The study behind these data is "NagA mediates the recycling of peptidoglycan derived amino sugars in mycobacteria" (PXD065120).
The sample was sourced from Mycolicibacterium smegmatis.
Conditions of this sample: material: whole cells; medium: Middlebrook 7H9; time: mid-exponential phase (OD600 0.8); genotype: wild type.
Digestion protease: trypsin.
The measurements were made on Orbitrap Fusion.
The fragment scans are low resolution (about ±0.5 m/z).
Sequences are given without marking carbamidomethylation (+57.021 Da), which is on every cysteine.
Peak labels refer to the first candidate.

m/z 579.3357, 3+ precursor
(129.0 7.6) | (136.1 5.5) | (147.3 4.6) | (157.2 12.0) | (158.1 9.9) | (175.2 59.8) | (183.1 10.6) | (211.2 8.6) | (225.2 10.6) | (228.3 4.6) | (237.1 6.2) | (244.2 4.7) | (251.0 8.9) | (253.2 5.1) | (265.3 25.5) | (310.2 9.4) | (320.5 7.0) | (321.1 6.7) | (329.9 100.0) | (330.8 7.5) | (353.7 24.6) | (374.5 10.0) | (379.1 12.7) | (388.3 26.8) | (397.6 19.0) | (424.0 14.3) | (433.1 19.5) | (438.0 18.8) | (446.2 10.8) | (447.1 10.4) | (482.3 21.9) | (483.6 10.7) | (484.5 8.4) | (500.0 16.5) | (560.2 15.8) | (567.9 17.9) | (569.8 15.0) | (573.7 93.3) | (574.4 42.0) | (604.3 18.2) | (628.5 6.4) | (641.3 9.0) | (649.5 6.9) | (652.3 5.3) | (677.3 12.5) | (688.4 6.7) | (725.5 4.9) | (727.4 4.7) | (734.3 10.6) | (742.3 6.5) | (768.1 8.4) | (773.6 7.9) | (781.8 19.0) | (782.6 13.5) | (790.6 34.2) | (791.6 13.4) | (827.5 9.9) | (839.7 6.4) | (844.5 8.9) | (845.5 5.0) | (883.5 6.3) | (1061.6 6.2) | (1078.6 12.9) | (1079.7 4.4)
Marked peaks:
175.2  y1 +R
329.9  y5(2+)
773.6  y6 +D
844.5  y7 +A
677.3  y12(2+)
734.3  y13(2+) +I
790.6  y14(2+) +L
310.2  b5(2+)
353.7  b6(2+) +S
1078.6  b10
604.3  b11(2+) +E
641.3  y5-17
253.2  b2-17
688.4  b6-18
388.3  b7-18(2+)
438.0  b8-18(2+)
1061.6  b10-17
129.0  a1
265.3  y4(2+) or b7(3+)
482.3  b4 or b9(2+)
781.8  b14(2+) or y14-18(2+)
573.7  precursor-18(3+)
845.5  y7 isotope
1079.7  b10 isotope
Candidate: RLIVHSSVADEVVRR
ID confidence: 0.99
Modifications: none | Molecular formula: C74H130N26O22 | Calculated monoisotopic mass: 1734.9853 Da | Mass error: -0.0 ppm | Matched intensity: 56% | Neutral mass: 1734.985 Da